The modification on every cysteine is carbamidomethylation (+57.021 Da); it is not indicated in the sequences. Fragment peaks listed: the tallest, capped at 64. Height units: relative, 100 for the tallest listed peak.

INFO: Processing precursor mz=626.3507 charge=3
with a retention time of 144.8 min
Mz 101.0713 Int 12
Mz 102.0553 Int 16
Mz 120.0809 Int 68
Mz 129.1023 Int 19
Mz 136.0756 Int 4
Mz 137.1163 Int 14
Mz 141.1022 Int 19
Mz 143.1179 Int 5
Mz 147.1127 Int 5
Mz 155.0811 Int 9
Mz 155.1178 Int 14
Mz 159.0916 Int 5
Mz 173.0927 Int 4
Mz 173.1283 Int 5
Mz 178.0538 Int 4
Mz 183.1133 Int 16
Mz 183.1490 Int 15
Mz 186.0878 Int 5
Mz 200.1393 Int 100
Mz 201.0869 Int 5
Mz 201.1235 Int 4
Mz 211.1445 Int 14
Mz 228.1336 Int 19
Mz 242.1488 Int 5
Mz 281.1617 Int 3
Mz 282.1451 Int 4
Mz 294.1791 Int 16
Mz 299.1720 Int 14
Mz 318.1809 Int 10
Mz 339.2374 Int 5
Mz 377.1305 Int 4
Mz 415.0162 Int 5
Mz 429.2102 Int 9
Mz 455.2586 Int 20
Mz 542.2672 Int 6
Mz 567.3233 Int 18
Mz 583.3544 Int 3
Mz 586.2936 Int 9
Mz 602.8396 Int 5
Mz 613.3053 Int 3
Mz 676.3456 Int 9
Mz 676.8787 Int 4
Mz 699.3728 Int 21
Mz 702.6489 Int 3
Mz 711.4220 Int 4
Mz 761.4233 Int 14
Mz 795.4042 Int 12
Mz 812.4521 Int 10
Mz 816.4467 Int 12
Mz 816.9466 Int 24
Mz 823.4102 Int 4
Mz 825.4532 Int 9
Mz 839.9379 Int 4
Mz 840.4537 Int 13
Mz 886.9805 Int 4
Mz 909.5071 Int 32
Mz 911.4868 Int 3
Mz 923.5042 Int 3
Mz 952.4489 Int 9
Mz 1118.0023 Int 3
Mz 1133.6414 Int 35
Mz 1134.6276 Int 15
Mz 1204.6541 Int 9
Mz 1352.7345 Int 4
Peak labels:
200.1393: a2+
120.0809: F immonium
1133.6414: y9+
816.9466: y14-NH3++
129.1023: y1-H2O+
228.1336: b2+
567.3233: y9++
102.0553: E immonium
294.1791: y2+
183.1490: PL-CO internal
299.1720: IQG internal
761.4233: y13++
211.1445: PL internal
816.4467: y14-H2O++
795.4042: y6+
101.0713: Q immonium
318.1809: GLF internal
1204.6541: y10+
825.4532: y14++
242.1488: IQ internal
339.2374: PLK internal
602.8396: y10++
186.0878: QG internal
147.1127: y1+
711.4220: PLKLQM internal
923.5042: y7+
Sequence: NIQGLFAPLKLQMEFK
ID confidence: almost certain
Chemical formula: C88H141N21O22S
Calculated monoisotopic mass: 1876.0281 Da
Backbone bonds with an ion: 8 of 15
Protein: Proteasome maturation protein (POMP, Q9Y244)
Residues: 69-84
Protein's organism: Homo sapiens
Neutral mass: 1876.030 Da

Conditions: The sample was prepared from Homo sapiens. Sample conditions: material: UPS1 protein standard spike-in; dose: 600 fmol UPS1; method: Q Exactive shotgun LC-MS/MS. The proteins were cleaved with trypsin. Peptides were fragmented with HCD.